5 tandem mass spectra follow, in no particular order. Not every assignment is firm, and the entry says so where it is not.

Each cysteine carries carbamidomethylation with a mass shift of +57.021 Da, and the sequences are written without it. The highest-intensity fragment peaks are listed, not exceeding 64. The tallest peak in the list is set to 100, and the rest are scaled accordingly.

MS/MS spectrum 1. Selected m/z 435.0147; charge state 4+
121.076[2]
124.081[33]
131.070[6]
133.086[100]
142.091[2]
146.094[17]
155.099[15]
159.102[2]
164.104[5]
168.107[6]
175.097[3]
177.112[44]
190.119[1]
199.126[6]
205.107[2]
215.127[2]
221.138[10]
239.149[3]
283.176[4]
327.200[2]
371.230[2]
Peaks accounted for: no assignments
Possible identities: not identified

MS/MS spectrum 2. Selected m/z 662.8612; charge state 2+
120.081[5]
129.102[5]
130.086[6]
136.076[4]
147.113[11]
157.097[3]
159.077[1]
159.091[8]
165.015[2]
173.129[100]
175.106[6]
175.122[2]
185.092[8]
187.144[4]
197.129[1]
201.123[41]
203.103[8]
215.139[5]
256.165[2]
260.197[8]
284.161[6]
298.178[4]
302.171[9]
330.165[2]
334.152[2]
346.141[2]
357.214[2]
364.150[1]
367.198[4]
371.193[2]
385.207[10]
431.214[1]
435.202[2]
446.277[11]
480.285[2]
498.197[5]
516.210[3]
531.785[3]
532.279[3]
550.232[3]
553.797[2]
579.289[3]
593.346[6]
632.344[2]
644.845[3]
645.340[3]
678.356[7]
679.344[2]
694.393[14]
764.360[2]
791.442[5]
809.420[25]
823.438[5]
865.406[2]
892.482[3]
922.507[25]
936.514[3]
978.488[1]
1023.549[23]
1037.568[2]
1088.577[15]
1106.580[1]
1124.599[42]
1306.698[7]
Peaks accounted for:
  120.081 imm F
  129.102 y1-H2O
  130.086 y1-NH3
  147.113 y1
  159.091 imm W
  173.129 a2
  185.092 internal-TT-H2O
  187.144 internal-LT-CO
  197.129 internal-LT-H2O
  201.123 b2
  203.103 internal-TT
  215.139 internal-LT
  260.197 y2
  284.161 b3-H2O
  302.171 b3
  330.165 internal-TLD
  334.152 internal-FW
  346.141 internal-DTF-H2O
  364.150 internal-DTF
  385.207 b4-H2O
  431.214 internal-TTLD
  435.202 internal-TFW
  446.277 y3
  550.232 internal-DTFW
  553.797 y9-H2O(2+)
  593.346 y4
  694.393 y5
  809.420 y6
  922.507 y7
  1023.549 y8
  1106.580 y9-H2O
  1124.599 y9
Possible identities:
#1 SLTTLDTFWLK | 99%
Backbone bonds with an ion: 9 of 10; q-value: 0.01

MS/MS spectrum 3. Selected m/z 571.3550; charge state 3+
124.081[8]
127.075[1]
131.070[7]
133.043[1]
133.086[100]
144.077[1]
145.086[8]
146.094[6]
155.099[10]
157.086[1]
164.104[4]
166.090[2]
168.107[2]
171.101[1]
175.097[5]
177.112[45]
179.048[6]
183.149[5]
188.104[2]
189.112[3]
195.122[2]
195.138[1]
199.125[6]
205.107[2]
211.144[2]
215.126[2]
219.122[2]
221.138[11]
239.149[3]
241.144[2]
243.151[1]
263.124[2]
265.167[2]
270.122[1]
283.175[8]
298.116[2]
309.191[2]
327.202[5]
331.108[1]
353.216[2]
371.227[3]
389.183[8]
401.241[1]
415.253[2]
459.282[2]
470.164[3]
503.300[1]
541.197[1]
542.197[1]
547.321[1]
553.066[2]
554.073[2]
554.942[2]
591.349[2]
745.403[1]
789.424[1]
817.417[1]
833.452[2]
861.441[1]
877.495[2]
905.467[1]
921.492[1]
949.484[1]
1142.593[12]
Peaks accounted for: no assignments
Possible identities: no peptide assigned

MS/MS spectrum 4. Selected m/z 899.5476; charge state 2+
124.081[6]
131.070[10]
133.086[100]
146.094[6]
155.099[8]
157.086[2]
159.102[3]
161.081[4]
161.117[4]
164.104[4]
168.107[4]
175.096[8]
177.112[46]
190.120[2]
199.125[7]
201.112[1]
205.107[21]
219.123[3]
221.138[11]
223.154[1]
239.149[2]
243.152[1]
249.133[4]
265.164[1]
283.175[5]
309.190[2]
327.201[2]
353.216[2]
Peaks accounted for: no assignments
Possible identities: no reliable match

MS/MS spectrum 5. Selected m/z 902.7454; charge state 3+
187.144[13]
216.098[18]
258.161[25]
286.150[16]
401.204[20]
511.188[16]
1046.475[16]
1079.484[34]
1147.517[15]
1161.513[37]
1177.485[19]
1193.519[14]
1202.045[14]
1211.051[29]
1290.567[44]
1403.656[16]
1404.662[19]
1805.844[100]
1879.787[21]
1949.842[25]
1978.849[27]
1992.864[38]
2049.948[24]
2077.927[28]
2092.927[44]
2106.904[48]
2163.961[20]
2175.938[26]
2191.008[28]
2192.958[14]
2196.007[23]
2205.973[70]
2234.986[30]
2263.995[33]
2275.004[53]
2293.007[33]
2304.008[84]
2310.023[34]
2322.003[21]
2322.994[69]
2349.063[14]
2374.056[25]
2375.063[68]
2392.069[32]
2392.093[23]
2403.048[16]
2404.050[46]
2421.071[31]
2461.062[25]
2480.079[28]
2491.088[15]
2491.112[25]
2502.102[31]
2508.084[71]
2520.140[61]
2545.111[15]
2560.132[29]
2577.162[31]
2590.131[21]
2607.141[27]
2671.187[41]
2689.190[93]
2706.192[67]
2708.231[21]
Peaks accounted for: no assignments
Possible identities: unassigned

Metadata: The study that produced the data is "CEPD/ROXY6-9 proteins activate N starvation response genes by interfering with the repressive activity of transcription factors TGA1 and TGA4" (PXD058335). Species sampled: Arabidopsis thaliana. Proteolytic enzyme: trypsin. Instrument for these spectra: Q Exactive HF. Peaks come from MaxQuant's processed lists, in which most multiply charged fragments are given as 1+.